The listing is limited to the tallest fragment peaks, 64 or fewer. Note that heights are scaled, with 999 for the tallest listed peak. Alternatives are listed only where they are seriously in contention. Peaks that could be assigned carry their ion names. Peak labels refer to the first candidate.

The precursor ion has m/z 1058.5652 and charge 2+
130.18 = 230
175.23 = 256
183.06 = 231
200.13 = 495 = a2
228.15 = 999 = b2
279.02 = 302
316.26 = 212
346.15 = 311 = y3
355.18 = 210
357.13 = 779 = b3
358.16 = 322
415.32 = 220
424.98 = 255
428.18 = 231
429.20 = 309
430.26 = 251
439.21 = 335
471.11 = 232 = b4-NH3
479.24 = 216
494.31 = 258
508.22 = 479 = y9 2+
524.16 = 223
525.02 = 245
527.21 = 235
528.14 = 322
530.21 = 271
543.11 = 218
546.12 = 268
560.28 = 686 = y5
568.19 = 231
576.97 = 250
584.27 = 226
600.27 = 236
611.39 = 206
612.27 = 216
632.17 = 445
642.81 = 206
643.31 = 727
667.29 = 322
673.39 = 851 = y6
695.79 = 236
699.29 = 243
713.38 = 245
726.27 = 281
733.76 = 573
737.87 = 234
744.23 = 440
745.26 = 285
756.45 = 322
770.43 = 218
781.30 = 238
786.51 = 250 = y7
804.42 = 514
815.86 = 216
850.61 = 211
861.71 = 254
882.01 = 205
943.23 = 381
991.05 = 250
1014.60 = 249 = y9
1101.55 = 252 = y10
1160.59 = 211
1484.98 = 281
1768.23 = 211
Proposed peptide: NLEMVDVDVSDILLTIAQK (confidence 90%)
Mods: none | Formula: C92H158N22O32S | Calculated monoisotopic mass: 2115.1133 Da | Intensity explained: 27% | Backbone bonds with an ion: 8 of 18 | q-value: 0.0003 | Taxon: Trichodesmium erythraeum | Order not fixed by the main ion series: N1-L2, M4-V9, D11-I12, T15-I16, A17-K19

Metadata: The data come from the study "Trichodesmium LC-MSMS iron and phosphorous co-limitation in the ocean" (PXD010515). Sample organism: Trichodesmium erythraeum IMS101. Sample conditions: strain: IMS101. Peptides were produced with trypsin as the protease. Acquisition was done on Orbitrap Fusion. Fragment masses are of low resolution, good to about 0.5 m/z.